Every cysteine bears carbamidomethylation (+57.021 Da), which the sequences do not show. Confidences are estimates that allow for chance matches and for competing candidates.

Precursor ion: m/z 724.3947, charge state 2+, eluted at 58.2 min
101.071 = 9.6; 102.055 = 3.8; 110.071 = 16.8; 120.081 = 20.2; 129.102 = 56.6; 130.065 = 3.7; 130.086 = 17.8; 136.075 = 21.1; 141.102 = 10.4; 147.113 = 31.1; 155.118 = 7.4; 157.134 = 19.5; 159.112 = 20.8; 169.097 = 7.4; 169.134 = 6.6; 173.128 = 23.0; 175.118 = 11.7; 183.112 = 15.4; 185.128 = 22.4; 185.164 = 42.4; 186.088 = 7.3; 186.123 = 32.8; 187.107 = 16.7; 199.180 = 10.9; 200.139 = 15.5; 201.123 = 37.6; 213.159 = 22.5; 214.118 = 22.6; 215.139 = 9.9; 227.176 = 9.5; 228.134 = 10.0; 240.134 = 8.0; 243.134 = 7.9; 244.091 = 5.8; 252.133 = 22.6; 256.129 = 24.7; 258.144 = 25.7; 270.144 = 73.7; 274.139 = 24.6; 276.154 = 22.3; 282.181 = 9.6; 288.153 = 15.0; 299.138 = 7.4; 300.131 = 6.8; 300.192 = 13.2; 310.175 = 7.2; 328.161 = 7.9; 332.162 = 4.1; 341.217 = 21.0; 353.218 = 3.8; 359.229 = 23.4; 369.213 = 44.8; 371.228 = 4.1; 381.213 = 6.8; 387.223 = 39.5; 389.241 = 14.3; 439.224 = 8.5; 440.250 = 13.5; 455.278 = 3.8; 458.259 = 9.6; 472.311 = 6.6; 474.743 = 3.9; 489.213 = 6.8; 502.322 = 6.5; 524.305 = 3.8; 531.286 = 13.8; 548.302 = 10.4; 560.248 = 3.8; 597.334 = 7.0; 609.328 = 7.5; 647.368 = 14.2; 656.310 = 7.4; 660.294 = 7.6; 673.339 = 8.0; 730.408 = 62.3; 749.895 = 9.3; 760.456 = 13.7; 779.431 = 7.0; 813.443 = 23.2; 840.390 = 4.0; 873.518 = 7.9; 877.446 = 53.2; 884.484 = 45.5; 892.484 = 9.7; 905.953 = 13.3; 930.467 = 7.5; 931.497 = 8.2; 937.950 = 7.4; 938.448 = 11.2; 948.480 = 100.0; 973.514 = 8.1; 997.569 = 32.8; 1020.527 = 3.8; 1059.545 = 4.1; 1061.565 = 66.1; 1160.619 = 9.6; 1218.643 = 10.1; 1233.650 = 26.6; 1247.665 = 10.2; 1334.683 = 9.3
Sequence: ISSVLAM[Oxidation]GGNLIEK
Confidence: almost certain
Also possible: -
Formula: C62H110N16O21S; Theoretical neutral mass: 1446.7752 Da; Bonds covered: 11 of 13; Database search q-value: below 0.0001
Ion assignments: {"y1+": 147.113, "y2+": 276.154, "y3+": 389.241, "y4+": 502.322, "y7+": 730.408, "y8+": 877.446, "y8++": 439.224, "y9+": 948.480, "y9++": 474.743, "y10+": 1061.565, "y10++": 531.286, "y11+": 1160.619, "y12+": 1247.665, "y13+": 1334.683, "b2+": 201.123, "b3+": 288.153, "b4+": 387.223, "b11+": 1059.545, "y1-H2O+": 129.102, "y1-NH3+": 130.086, "y2-H2O+": 258.144, "y3-H2O+": 371.228, "y8-CH4SO+": 813.443, "y9-CH4SO+": 884.484, "y9-H2O+": 930.467, "y10-CH4SO+": 997.569, "b2-H2O+": 183.112, "b3-H2O+": 270.144, "b4-H2O+": 369.213, "a2+": 173.128, "a4+": 359.229, "int LA-CO": 157.134, "int SV-CO": 159.112, "int SV-H2O": 169.097, "int LA": 185.128, "int VL-CO": 185.164, "int SV": 187.107, "int LI-CO": 199.180, "int NL-CO": 200.139, "int VL": 213.159, "int IE-CO": 215.139, "int LI": 227.176, "int NL": 228.134, "int IE": 243.134, "int SSV-H2O": 256.129, "int SSV": 274.139, "int SVL-H2O": 282.181, "int SVL": 300.192, "int LAM[Oxidation]": 332.162, "int NLI": 341.217, "imm E": 102.055}

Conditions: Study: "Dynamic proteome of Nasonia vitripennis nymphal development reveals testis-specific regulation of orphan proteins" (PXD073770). Sample source (organism): Nasonia vitripennis. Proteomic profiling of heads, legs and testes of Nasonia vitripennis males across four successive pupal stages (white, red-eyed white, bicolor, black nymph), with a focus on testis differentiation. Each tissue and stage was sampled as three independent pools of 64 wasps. Digestion protease: trypsin. The mass spectrometer used for acquisition was Q Exactive HF.